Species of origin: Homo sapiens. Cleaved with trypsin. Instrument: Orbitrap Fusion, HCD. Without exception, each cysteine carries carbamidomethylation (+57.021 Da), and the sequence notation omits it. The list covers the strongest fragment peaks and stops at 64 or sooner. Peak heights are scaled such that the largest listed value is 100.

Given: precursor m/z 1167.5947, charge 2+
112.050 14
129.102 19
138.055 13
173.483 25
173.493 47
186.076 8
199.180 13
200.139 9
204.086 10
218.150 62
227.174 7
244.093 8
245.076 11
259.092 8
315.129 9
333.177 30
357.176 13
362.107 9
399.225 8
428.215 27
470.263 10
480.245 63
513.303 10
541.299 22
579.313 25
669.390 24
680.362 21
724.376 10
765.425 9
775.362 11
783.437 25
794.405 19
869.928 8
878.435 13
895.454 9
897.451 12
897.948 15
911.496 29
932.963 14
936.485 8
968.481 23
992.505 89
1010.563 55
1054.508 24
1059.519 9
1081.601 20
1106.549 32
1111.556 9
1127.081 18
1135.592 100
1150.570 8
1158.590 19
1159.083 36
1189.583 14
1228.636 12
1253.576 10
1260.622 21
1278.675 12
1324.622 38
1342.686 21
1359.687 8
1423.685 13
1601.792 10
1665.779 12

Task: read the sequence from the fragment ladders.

For the precursor at m/z 1167.5947 in charge state 2+, the neutral mass is 2333.175 Da.

y series, C-terminal end first, starting from the mass of water plus a proton (19.018):
y2 218.150: +199.132 = a gap consistent with A + K
y3 333.177: +115.027 = D
y4 480.245: +147.068 = F
y5 579.313: +99.068 = V
y6 680.362: +101.049 = T
y7 794.405: +114.043 = N
y8 895.454: +101.049 = T
y9 992.505: +97.051 = P
y10 1106.549: +114.044 = N
y11 1253.576: +147.027 = M(+15.99)
y12 1324.622: +71.046 = A
y13 1423.685: +99.063 = V
y15 1665.779: +242.094 = a gap consistent with N + Q
From the end of the y ladder to the whole peptide (MH+): 668.40 = unidentified residues

Series: b; read from: N-terminus; start: a proton (1.007):
b2 227.174: +226.167 = a mass that would fit L/I + L/I
b4 399.225: +172.051 = a gap consistent with D + G
b5 470.263: +71.038 = A
b6 541.299: +71.036 = A
b7 669.390: +128.091 = K
b8 783.437: +114.047 = N
b9 911.496: +128.059 = Q
b10 1010.563: +99.067 = V
b11 1081.601: +71.038 = A
b12 1228.636: +147.035 = M(+15.99)
b13 1342.686: +114.050 = N

The steps fix <226.167><172.051>AAKNQVAM(ox)NPTNTVFD<199.132>, where a mass stands for residues that they leave open.

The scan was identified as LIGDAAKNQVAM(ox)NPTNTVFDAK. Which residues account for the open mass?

Gap 226.167 -> LI (226.168)
Gap 172.051 -> GD (172.048)
Gap 199.132 -> AK (199.132)
Total: 2333.169 Da calculated, 2333.175 Da from the precursor.

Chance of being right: 99%
Labelled peaks:
129.102 y1-H2O
199.180 a2
200.139 y2-H2O
218.150 y2
227.174 b2
244.093 internal GDA
315.129 internal GDAA
333.177 y3
357.176 internal IGDA
399.225 b4
470.263 b5
480.245 y4
513.303 a6
541.299 b6
579.313 y5
669.390 b7
680.362 y6
765.425 b8-H2O
783.437 b8
794.405 y7
869.928 b17-NH3++
878.435 b17++
895.454 y8
897.451 y16++
897.948 y16++ isotope
911.496 b9
932.963 y17++
936.485 y18-CH4SO++
968.481 y18++
992.505 y9
1010.563 b10
1054.508 y20++
1081.601 b11
1106.549 y10
1135.592 prec-CH4SO++
1158.590 prec-H2O++
1159.083 prec-NH3++
1189.583 y11-CH4SO
1228.636 b12
1253.576 y11
1260.622 y12-CH4SO
1278.675 b13-CH4SO
1324.622 y12
1342.686 b13
1359.687 y13-CH4SO
1423.685 y13
1601.792 y15-CH4SO
1665.779 y15